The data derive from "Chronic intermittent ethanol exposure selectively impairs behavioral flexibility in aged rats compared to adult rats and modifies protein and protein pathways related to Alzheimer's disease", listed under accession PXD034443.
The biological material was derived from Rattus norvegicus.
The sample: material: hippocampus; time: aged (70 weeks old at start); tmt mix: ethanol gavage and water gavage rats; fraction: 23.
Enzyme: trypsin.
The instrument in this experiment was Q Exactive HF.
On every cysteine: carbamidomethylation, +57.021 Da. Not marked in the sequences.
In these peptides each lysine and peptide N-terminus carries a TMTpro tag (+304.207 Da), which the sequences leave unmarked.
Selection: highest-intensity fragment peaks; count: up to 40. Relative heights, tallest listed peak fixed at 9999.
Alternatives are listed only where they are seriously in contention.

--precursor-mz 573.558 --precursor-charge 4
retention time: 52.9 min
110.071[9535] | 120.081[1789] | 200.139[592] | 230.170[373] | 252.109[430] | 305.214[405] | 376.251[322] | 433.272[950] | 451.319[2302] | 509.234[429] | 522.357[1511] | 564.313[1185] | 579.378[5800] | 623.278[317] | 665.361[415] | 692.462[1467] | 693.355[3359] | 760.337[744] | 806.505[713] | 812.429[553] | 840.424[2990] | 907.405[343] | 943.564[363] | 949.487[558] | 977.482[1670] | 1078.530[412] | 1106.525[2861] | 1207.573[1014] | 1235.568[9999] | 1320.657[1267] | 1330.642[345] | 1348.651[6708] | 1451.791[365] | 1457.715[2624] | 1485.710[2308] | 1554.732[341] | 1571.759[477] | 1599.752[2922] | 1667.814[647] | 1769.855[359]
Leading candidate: AGMEFHEELHNLGAK
Estimated confidence: 0.99
Runners-up: none close
PTMs: only the fixed ones; Calculated mass: 2290.2025 Da; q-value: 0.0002; Protein match: Inactive phospholipase C-like protein 1 (Plcl1, Q62688); Taxon: Rattus norvegicus; Residues whose order the peaks leave open: none
Assigned peaks:
110.071[9535] = imm H | 120.081[1789] = imm F | 200.139[592] = unknown | 230.170[373] = unknown | 252.109[430] = internal HN | 305.214[405] = whole tag | 376.251[322] = b1+ | 433.272[950] = b2+ | 451.319[2302] = y1+ | 509.234[429] = internal HEEL | 522.357[1511] = y2+ | 564.313[1185] = b3+ | 579.378[5800] = y3+ | 623.278[317] = unknown | 665.361[415] = a4+ | 692.462[1467] = y4+ | 693.355[3359] = b4+ | 760.337[744] = unknown | 806.505[713] = y5+ | 812.429[553] = a5+ | 840.424[2990] = b5+ | 907.405[343] = unknown | 943.564[363] = y6+ | 949.487[558] = y14-H2O++ | 977.482[1670] = b6+ | 1078.530[412] = a7+ | 1106.525[2861] = b7+ | 1207.573[1014] = a8+ | 1235.568[9999] = b8+ | 1320.657[1267] = a9+ | 1330.642[345] = b9-H2O+ | 1348.651[6708] = b9+ | 1451.791[365] = y10+ | 1457.715[2624] = a10+ | 1485.710[2308] = b10+ | 1554.732[341] = unknown | 1571.759[477] = a11+ | 1599.752[2922] = b11+ | 1667.814[647] = unknown | 1769.855[359] = b13+